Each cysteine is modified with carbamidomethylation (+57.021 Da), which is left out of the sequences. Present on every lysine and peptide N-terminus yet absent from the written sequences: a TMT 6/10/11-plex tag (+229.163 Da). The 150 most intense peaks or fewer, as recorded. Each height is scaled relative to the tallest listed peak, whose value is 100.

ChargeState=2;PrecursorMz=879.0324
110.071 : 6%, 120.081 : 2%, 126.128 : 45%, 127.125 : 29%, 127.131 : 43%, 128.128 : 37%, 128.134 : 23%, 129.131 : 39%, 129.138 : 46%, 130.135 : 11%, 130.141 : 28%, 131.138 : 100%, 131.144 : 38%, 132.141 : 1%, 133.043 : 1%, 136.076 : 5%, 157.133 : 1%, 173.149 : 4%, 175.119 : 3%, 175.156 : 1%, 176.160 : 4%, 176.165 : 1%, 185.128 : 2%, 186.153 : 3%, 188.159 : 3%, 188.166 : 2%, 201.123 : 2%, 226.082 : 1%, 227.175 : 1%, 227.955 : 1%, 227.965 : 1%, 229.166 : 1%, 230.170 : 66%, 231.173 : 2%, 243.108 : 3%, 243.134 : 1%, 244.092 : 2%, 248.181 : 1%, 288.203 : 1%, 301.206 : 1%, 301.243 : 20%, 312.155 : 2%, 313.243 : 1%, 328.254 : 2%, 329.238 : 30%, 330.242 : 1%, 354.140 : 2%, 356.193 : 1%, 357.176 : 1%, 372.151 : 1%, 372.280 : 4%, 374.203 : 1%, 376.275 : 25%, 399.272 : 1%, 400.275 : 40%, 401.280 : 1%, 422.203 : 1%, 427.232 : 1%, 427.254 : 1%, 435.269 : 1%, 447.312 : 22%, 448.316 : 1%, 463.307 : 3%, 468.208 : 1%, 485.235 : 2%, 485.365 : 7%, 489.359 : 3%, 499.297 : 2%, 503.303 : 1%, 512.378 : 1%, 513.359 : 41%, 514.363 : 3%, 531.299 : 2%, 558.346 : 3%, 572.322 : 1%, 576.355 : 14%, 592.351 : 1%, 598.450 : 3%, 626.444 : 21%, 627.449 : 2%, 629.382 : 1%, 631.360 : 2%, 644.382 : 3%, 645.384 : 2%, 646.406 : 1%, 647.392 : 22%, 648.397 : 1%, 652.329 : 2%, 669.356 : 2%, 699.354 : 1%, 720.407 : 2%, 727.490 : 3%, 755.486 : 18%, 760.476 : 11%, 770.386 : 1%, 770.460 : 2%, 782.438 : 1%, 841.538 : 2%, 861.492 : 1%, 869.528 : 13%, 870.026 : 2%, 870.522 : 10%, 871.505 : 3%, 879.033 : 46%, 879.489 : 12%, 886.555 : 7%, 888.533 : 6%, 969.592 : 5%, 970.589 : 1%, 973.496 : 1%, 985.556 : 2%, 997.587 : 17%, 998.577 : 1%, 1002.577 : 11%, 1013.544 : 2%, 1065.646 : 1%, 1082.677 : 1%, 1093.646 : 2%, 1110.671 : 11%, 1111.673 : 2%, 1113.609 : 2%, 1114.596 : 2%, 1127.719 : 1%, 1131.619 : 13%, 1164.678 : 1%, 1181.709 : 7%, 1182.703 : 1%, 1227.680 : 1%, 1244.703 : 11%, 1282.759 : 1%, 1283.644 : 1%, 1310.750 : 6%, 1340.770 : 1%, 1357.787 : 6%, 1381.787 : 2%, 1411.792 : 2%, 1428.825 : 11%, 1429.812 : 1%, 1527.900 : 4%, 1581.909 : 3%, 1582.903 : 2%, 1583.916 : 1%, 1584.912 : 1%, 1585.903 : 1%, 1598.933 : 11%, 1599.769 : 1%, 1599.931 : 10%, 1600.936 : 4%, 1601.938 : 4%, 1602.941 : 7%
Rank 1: VALLENQLAQ[Deamidated]AK (99%)
Share of listed intensity explained: 85%
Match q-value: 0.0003
Precursor neutral mass: 1756.050 Da
Peak assignments:
131.138  tag reporter
230.170  cleaved tag
879.033  p^2
129.138  tag reporter
126.128  tag reporter
127.131  tag reporter
513.359  b3
400.275  b2
129.131  tag reporter
131.144  tag reporter
128.128  tag reporter
329.238  b1
127.125  tag reporter
130.141  tag reporter
376.275  y1
128.134  tag reporter
647.392  y4
447.312  y2
626.444  b4
301.243  a1
755.486  b5
997.587  b7
576.355  y3
1131.619  y8
869.528  b6
760.476  y5
130.135  tag reporter
1244.703  y9
1002.577  y7
1110.671  b8
1428.825  y11
1181.709  b9
485.365  a3
1310.750  b10
888.533  y6
1357.787  y10
969.592  a7
372.280  a2
727.490  a5
243.108  int. NQ
598.450  a4
558.346  y3-18
871.505  y6-17
514.363  b3+i
841.538  a6
1381.787  b11
185.128  int. AL
1411.792  y11-17
354.140  int. ENQ-18
1113.609  y8-18
485.235  int. LENQ
627.449  b4+i
1111.673  b8+i
1093.646  b8-17
231.173  cleaved tag+i
1114.596  y8-17
985.556  y7-17
244.092  int. EN
132.141  tag reporter+i
629.382  y4-18
356.193  int. NQL
1227.680  y9-17
448.316  y2+i
1082.677  a8
427.254  int. ALLE
372.151  int. ENQ
401.280  b2+i
226.082  int. EN-18
1282.759  a10
227.175  int. LL
1182.703  b9+i
1164.678  b9-17
243.134  int. LE
157.133  int. AL-28
427.232  int. NQLA
330.242  b1+i
1340.770  y10-17
357.176  int. LEN
970.589  a7+i
648.397  y4+i

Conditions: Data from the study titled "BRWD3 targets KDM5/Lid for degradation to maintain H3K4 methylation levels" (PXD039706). Origin (species): Drosophila melanogaster. Experimental condition: material: embryos; time: 18-24 h after egg laying; extract: anti-HA immunoprecipitation; mixed conditions: BRWD3-HA IP and Oregon-R control IP, 3 replicates each. The protease used was trypsin. Instrument used: Orbitrap Fusion. Fragmentation used: HCD.